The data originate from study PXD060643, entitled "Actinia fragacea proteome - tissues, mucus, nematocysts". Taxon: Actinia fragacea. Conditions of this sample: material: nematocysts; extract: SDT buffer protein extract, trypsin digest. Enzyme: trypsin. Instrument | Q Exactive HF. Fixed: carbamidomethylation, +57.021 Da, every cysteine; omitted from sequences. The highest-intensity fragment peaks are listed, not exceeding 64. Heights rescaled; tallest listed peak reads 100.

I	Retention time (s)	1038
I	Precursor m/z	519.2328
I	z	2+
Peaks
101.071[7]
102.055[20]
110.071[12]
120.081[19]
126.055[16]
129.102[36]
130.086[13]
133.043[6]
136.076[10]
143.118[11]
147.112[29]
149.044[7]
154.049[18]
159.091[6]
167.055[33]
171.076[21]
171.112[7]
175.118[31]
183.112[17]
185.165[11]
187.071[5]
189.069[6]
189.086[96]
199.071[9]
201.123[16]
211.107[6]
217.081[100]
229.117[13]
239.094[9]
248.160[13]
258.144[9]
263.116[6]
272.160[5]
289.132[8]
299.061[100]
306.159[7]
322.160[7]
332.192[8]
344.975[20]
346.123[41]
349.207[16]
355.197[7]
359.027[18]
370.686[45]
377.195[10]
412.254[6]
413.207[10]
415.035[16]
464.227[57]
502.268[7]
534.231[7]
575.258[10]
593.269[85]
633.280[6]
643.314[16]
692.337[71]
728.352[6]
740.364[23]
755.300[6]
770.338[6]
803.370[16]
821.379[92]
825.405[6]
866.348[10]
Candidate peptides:
  SEEVESAMR | 0.99
Modifications: none; Theoretical neutral mass: 1036.4495 Da; Precursor error: +1.5 ppm; Observed mass: 1036.451 Da
Peak identities: b2 = 217.081, a2 = 189.086, y7 = 821.379, y5 = 593.269, y6 = 692.337, y4 = 464.227, b3 = 346.123, y1 = 175.118, imm. E = 102.055, int(EV-CO) = 201.123, y7-H2O = 803.370, int(EV) = 229.117, y5-H2O = 575.258, y3 = 377.195, b2-H2O = 199.071, y2-NH3 = 289.132, y2 = 306.159, int(EV-H2O) = 211.107